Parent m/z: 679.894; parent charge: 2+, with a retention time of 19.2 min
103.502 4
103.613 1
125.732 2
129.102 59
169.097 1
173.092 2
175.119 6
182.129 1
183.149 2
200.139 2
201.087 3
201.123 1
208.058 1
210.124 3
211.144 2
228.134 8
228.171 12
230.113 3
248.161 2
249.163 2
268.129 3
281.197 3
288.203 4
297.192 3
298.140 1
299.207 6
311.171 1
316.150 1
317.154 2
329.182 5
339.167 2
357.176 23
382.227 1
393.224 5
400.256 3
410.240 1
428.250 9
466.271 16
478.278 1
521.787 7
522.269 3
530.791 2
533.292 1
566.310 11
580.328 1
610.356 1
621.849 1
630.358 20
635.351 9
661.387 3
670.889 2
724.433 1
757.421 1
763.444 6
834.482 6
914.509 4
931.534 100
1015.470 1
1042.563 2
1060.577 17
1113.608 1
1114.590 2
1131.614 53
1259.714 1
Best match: VKAEPAKIEAFR
P(correct): 99%
Modified residues: none; Calculated mass: 1357.7718 Da; Intensity explained: 71%; Measured neutral mass: 1357.773 Da; Order taken from the database: A10-F11
Peak assignments:
103.502 4 unknown
103.613 1 unknown
125.732 2 unknown
129.102 59 unknown
169.097 1 internal PA
173.092 2 internal AE-CO
175.119 6 y1
182.129 1 unknown
183.149 2 unknown
200.139 2 internal KA
201.087 3 internal AE
201.123 1 unknown
208.058 1 unknown
210.124 3 unknown
211.144 2 b2-NH3
228.134 8 unknown
228.171 12 b2
230.113 3 unknown
248.161 2 unknown
249.163 2 unknown
268.129 3 unknown
281.197 3 b3-H2O
288.203 4 unknown
297.192 3 internal PAK
298.140 1 internal AEP
299.207 6 b3
311.171 1 internal KAE-H2O
316.150 1 unknown
317.154 2 unknown
329.182 5 internal KAE
339.167 2 unknown
357.176 23 unknown
382.227 1 y6++
393.224 5 y3
400.256 3 a4
410.240 1 b4-H2O
428.250 9 b4
466.271 16 y8++
478.278 1 unknown
521.787 7 y9-H2O++
522.269 3 y4
530.791 2 y9++
533.292 1 unknown
566.310 11 y10++
580.328 1 unknown
610.356 1 internal PAKIEA
621.849 1 y11-NH3++
630.358 20 y11++
635.351 9 y5
661.387 3 unknown
670.889 2 precursor-H2O++
724.433 1 b7
757.421 1 unknown
763.444 6 y6
834.482 6 y7
914.509 4 y8-NH3
931.534 100 y8
1015.470 1 unknown
1042.563 2 y9-H2O
1060.577 17 y9
1113.608 1 y10-H2O
1114.590 2 y10-NH3
1131.614 53 y10
1259.714 1 y11

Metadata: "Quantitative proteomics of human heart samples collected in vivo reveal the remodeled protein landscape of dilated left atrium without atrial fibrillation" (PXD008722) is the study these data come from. The sample comes from Homo sapiens. The sample: material: right atrium biopsy; clinical group: mitral valve regurgitation; fraction: 10. Proteins were cut into peptides with trypsin. Fragment spectra were generated by HCD and measured on Q Exactive.